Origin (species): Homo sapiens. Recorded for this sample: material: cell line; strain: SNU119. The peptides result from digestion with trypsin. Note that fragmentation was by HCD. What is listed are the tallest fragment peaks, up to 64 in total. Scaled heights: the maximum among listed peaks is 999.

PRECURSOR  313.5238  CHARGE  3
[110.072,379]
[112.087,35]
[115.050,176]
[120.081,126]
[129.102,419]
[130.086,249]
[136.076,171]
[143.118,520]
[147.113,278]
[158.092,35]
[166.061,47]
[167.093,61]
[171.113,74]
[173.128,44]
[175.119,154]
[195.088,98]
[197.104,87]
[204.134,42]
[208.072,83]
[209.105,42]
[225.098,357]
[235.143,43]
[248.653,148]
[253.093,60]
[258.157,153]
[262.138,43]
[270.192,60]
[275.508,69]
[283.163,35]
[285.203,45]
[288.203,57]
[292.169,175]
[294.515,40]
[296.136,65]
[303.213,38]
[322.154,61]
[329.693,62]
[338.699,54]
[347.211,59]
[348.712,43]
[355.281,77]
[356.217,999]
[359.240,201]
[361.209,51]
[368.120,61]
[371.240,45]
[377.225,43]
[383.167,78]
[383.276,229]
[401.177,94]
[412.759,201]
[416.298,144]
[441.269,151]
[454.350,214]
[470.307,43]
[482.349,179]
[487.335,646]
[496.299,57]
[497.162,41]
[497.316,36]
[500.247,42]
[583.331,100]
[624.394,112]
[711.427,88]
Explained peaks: 147.113 = y1 +K | 303.213 = y2 +R | 416.298 = y3 +L | 487.335 = y4 +A | 624.394 = y5 +H | 711.427 = y6 +S | 356.217 = y6++ | 412.759 = y7++ +L | 275.508 = y7+++ | 441.269 = y8++ +G | 294.515 = y8+++ | 115.050 = b2 +GG | 129.102 = y1-H2O | 130.086 = y1-NH3 | 285.203 = y2-H2O | 470.307 = y4-NH3 | 347.211 = y6-H2O++ | 143.118 = internal-GL-CO | 171.113 = internal-GL | 197.104 = internal-SH-CO | 209.105 = internal-HA | 225.098 = internal-SH | 270.192 = internal-LR | 296.136 = internal-SHA | 110.072 = Imm-H | 112.087 = Imm-R-NH3
First choice: GGLSHALRK
Estimated confidence: almost certain, 99%
Monoisotopic mass: 937.5457 Da; Mass error: +4.1 ppm; Intensity explained: 62%; Bond coverage: 8 of 8; Protein match: TBC1 domain family member 15 (TBC1D15, Q8TC07); Location: 345-353; Organism: Homo sapiens; Neutral mass: 937.550 Da